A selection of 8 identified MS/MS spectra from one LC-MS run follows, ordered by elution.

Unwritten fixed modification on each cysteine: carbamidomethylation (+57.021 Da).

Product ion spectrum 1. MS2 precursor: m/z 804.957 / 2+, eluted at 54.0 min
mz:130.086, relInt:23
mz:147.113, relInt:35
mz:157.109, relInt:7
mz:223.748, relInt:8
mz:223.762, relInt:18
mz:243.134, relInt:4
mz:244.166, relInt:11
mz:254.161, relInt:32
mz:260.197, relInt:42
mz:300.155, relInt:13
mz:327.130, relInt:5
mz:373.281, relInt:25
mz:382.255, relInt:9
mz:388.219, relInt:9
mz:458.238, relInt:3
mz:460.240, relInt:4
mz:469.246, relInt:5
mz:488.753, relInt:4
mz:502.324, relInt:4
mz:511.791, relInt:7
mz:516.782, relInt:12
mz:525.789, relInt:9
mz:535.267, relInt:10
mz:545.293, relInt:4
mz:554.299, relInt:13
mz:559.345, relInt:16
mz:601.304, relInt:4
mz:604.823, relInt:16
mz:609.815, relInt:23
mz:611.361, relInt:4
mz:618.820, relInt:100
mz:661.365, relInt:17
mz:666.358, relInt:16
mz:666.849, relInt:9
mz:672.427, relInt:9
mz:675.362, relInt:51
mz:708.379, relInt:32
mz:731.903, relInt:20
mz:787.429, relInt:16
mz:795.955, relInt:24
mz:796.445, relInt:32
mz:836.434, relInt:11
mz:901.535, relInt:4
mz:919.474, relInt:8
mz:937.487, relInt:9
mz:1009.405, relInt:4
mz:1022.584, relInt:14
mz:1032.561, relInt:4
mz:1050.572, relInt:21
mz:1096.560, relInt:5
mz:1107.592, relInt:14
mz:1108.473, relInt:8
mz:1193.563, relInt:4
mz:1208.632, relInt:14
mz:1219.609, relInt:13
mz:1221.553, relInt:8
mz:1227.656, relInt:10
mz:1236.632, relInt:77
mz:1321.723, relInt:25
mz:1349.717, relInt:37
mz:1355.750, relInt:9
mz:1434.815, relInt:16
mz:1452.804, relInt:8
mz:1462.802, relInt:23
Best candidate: RPKPGGDQTLGELLK
Reliability: very strong
Identified fragments: 130.086 y_1-NH3, 147.113 y_1, 243.134 int(EL), 254.161 b_2, 260.197 y_2, 300.155 int(LGE), 327.130 int(PGGD), 373.281 y_3, 382.255 b_3, 460.240 b_9-H2O++, 469.246 b_9++, 502.324 y_4, 516.782 b_10-H2O++, 525.789 b_10++, 545.293 b_11-H2O++, 554.299 b_11++, 559.345 y_5, 609.815 b_12-H2O++, 618.820 b_12++, 666.358 b_13-H2O++, 666.849 b_13-NH3++, 672.427 y_6, 675.362 b_13++, 708.379 b_7, 731.903 b_14++, 795.955 parent-H2O++, 796.445 parent-NH3++, 836.434 b_8, 901.535 y_8, 919.474 b_9-H2O, 937.487 b_9, 1032.561 b_10-H2O, 1050.572 b_10, 1107.592 b_11, 1208.632 a_12, 1219.609 b_12-NH3, 1227.656 y_12, 1236.632 b_12, 1321.723 a_13, 1349.717 b_13, 1355.750 y_13, 1434.815 a_14, 1452.804 y_14, 1462.802 b_14

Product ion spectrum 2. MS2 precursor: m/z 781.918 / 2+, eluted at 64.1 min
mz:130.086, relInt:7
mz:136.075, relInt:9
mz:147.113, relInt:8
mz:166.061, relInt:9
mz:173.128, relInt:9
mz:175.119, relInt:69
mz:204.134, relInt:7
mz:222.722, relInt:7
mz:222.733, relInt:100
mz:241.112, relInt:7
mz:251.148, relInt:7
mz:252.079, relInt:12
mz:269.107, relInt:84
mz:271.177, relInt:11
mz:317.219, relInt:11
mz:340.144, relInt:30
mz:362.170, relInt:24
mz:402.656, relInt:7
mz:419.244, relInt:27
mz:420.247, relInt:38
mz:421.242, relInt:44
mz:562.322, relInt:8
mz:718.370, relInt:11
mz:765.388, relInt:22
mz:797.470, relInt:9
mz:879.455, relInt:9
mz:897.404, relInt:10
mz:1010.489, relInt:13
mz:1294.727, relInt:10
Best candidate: MHAQNAIMLHVLGK
Reliability: very strong
Identified fragments: 130.086 y_1-NH3, 147.113 y_1, 204.134 y_2, 241.112 a_2, 269.107 b_2, 317.219 y_3, 340.144 b_3, 797.470 y_7, 897.404 b_8, 1010.489 b_9, 1294.727 y_12

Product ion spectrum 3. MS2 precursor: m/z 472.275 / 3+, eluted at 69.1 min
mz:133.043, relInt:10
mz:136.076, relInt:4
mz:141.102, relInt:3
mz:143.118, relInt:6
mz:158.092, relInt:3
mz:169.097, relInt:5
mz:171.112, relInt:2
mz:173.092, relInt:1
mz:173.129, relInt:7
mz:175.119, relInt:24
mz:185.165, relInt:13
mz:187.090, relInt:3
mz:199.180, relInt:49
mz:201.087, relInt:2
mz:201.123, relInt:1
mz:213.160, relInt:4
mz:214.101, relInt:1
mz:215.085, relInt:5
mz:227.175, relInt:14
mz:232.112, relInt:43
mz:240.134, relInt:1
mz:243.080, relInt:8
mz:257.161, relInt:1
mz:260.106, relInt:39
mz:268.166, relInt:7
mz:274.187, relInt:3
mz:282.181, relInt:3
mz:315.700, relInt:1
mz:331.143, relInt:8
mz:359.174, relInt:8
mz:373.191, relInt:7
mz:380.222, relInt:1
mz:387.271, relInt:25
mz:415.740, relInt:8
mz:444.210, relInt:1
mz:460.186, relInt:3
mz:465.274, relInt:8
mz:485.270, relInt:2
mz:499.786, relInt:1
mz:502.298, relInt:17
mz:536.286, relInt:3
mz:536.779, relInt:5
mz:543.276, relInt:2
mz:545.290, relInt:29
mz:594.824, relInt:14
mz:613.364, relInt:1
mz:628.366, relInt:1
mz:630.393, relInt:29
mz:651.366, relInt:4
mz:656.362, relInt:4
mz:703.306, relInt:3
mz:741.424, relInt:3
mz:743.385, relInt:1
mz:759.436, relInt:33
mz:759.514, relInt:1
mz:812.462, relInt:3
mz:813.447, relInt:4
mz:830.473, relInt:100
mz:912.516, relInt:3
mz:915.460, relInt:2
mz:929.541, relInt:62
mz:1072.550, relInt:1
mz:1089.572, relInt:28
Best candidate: LLVCVAEKDLVR
Reliability: very strong
Identified fragments: 133.043 immonium C(cam), 143.118 int(VA-CO), 158.092 y_1-NH3, 171.112 int(VA), 173.092 int(AE-CO), 175.119 y_1, 185.165 int(LV-CO), 199.180 a_2, 201.087 int(AE), 213.160 int(LV), 227.175 b_2, 232.112 int(VC-CO), 257.161 y_2-NH3, 260.106 int(VC), 274.187 y_2, 315.700 y_5++, 331.143 int(CVA), 359.174 int(VCV), 373.191 int(LVC), 380.222 y_6++, 387.271 y_3, 415.740 y_7++, 444.210 int(AEKD), 460.186 int(CVAE), 465.274 y_8++, 485.270 y_4-NH3, 502.298 y_4, 536.286 y_9-H2O++, 536.779 y_9-NH3++, 545.290 y_9++, 594.824 y_10++, 613.364 y_5-NH3, 630.393 y_5, 651.366 y_11++, 741.424 y_6-H2O, 759.436 y_6, 812.462 y_7-H2O, 813.447 y_7-NH3, 830.473 y_7, 912.516 y_8-NH3, 929.541 y_8, 1072.550 y_9-NH3, 1089.572 y_9

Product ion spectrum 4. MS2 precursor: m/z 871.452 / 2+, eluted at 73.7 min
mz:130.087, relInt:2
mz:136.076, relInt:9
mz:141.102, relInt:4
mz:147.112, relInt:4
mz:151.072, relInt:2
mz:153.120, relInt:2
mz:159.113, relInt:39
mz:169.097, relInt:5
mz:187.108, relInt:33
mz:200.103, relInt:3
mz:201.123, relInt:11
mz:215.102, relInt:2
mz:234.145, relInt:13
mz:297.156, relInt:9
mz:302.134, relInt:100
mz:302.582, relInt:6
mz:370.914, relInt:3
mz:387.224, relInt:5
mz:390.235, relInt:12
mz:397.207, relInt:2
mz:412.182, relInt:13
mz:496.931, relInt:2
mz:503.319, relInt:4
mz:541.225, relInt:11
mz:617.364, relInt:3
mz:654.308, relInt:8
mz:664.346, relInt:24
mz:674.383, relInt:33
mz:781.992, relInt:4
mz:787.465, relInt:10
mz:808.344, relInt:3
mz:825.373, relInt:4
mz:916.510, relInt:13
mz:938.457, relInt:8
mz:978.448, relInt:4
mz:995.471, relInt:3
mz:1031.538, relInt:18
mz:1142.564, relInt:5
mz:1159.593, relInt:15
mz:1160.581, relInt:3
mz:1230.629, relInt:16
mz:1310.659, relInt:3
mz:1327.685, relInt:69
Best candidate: SVDLPAQDEIGNLGVSK
Reliability: very strong
Identified fragments: 130.087 y_1-NH3, 147.112 y_1, 159.113 a_2, 169.097 b_2-H2O, 187.108 b_2, 200.103 int(AQ), 215.102 int(VD), 234.145 y_2, 297.156 int(PAQ), 302.134 b_3, 390.235 y_4, 397.207 b_4-H2O, 412.182 int(PAQD), 503.319 y_5, 541.225 int(PAQDE), 617.364 y_6, 654.308 int(PAQDEI), 664.346 y_13++, 674.383 y_7, 787.465 y_8, 916.510 y_9, 1031.538 y_10, 1142.564 y_11-NH3, 1159.593 y_11, 1230.629 y_12, 1310.659 y_13-NH3, 1327.685 y_13

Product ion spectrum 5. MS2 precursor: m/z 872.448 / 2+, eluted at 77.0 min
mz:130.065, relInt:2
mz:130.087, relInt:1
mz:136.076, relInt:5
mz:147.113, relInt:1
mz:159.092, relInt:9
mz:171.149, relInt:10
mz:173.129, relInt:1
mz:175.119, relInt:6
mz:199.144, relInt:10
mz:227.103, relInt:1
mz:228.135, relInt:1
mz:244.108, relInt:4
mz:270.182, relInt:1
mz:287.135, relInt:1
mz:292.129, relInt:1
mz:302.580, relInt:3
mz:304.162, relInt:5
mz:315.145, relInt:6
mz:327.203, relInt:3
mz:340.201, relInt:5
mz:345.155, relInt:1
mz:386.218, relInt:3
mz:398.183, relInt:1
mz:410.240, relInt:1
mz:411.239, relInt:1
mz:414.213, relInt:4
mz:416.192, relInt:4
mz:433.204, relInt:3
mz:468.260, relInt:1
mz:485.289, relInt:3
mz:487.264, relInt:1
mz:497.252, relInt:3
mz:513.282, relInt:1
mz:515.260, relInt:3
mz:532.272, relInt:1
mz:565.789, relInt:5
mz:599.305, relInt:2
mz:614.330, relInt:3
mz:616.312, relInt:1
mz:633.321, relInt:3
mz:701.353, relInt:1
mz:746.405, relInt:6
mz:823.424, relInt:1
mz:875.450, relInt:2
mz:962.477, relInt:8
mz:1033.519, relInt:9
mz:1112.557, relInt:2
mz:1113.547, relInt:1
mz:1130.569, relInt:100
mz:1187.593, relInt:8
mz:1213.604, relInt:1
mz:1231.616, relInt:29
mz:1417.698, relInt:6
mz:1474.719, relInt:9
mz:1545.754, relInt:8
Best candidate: VVAGWTPASELTVEER
Reliability: very strong
Identified fragments: 159.092 immonium W, 171.149 a_2, 175.119 y_1, 199.144 b_2, 228.135 int(VAG), 244.108 int(GW), 270.182 b_3, 287.135 y_2-NH3, 304.162 y_2, 315.145 int(AGW), 327.203 b_4, 345.155 int(GWT), 414.213 int(VAGW), 416.192 int(AGWT), 433.204 y_3, 485.289 a_5, 513.282 b_5, 532.272 y_4, 565.789 y_10++, 599.305 int(PASELT), 614.330 b_6, 616.312 y_11++, 633.321 y_5, 746.405 y_6, 875.450 y_7, 962.477 y_8, 1033.519 y_9, 1112.557 y_10-H2O, 1113.547 y_10-NH3, 1130.569 y_10, 1213.604 y_11-H2O, 1231.616 y_11, 1417.698 y_12, 1474.719 y_13, 1545.754 y_14

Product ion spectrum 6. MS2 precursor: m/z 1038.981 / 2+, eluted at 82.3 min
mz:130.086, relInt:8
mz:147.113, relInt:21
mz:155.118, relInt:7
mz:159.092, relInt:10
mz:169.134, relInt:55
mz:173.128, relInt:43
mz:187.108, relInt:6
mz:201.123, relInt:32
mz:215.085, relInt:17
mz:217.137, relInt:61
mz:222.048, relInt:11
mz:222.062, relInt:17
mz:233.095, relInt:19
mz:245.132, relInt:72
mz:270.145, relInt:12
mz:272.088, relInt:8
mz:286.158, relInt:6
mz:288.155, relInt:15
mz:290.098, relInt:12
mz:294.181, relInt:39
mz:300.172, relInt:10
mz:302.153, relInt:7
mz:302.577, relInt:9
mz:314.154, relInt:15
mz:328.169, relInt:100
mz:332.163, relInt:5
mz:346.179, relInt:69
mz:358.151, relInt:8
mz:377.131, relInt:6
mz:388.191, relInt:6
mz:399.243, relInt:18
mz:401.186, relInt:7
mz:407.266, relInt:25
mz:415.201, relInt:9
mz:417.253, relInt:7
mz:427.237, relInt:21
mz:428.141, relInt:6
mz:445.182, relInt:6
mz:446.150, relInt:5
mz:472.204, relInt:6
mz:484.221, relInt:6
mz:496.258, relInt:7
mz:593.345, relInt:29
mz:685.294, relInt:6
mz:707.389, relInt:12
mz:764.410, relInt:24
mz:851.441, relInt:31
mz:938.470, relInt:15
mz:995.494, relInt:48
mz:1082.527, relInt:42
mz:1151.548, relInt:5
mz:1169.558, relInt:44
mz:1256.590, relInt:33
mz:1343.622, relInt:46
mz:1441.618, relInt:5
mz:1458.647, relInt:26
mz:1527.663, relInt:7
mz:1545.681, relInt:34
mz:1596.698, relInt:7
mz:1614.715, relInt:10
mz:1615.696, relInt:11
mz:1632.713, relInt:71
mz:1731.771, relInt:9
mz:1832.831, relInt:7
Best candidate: LMTVSSDSSSSGSSGNWLFK
Reliability: very strong
Identified fragments: 130.086 y_1-NH3, 147.113 y_1, 159.092 immonium W, 173.128 int(TV-CO), 187.108 int(VS), 201.123 int(TV), 215.085 int(MT-H2O), 217.137 a_2, 233.095 int(MT), 245.132 b_2, 270.145 int(TVS-H2O), 272.088 int(SSD-H2O), 288.155 int(TVS), 290.098 int(SSD), 294.181 y_2, 300.172 int(WL), 314.154 int(MTV-H2O), 328.169 b_3-H2O, 332.163 int(MTV), 346.179 b_3, 358.151 int(GNW), 377.131 int(SSDS), 407.266 y_3, 427.237 b_4-H2O, 445.182 int(SGNW), 593.345 y_4, 707.389 y_5, 764.410 y_6, 851.441 y_7, 938.470 y_8, 995.494 y_9, 1082.527 y_10, 1151.548 y_11-H2O, 1169.558 y_11, 1256.590 y_12, 1343.622 y_13, 1441.618 y_14-NH3, 1458.647 y_14, 1527.663 y_15-H2O, 1545.681 y_15, 1614.715 y_16-H2O, 1615.696 y_16-NH3, 1632.713 y_16, 1731.771 y_17, 1832.831 y_18

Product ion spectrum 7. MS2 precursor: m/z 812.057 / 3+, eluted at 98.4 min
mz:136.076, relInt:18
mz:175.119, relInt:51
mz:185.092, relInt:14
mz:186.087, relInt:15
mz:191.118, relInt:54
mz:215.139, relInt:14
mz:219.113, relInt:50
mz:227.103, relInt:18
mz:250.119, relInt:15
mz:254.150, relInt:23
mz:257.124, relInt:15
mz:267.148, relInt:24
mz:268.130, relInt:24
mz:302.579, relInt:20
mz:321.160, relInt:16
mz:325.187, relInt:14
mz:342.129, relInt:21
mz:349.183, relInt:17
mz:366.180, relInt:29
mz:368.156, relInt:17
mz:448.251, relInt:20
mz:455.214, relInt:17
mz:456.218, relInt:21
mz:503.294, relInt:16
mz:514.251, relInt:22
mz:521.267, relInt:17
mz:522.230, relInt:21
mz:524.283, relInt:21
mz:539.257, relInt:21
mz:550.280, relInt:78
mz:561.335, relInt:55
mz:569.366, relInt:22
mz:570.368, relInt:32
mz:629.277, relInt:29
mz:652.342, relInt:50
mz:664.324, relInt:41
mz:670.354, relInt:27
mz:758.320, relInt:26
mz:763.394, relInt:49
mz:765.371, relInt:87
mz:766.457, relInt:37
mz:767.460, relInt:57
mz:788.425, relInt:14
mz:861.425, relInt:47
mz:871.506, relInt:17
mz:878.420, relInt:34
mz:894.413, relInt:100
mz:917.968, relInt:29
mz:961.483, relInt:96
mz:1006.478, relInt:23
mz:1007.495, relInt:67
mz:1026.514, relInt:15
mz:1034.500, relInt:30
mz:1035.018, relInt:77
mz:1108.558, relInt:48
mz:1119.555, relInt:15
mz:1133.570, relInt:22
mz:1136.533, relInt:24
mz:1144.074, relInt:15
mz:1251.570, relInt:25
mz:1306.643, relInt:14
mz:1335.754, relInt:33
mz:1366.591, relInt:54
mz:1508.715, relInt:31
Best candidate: QAGQATIPSTIDDELETNPFMR
Reliability: very strong
Identified fragments: 175.119 y_1, 257.124 b_3, 368.156 b_4-NH3, 456.218 b_5, 514.251 int(PSTID), 539.257 b_6-H2O, 550.280 y_4, 629.277 int(PSTIDD), 652.342 b_7-H2O, 664.324 y_5, 670.354 b_7, 765.371 y_6, 894.413 y_7, 1007.495 y_8, 1136.533 y_9, 1251.570 y_10, 1366.591 y_11

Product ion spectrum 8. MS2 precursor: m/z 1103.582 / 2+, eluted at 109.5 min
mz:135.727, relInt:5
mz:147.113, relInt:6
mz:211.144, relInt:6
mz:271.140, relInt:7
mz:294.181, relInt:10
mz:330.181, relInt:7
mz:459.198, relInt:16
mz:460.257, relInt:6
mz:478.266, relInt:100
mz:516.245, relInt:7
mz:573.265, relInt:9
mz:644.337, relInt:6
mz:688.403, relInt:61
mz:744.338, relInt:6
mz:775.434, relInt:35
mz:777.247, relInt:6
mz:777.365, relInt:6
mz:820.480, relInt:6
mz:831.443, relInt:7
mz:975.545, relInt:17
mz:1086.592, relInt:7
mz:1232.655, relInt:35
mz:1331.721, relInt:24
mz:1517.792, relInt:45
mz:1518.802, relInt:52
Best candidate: LSFANGVWVEQSLSPLPSFK
Reliability: strong
Identified fragments: 147.113 y_1, 211.144 int(PL), 271.140 int(NGV), 294.181 y_2, 330.181 b_3-H2O, 460.257 y_4-H2O, 478.266 y_4, 516.245 b_5-NH3, 573.265 b_6-NH3, 688.403 y_6, 775.434 y_7, 975.545 y_9, 1086.592 y_10-NH3, 1232.655 y_11, 1331.721 y_12, 1517.792 y_13, 1518.802 y_13 isotope

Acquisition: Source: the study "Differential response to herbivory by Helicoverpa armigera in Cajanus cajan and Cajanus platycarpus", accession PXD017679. The sample originates from Cajanus cajan. Experimental condition: material: leaf. The proteins were cleaved with trypsin. Spectrometer: Q Exactive HF.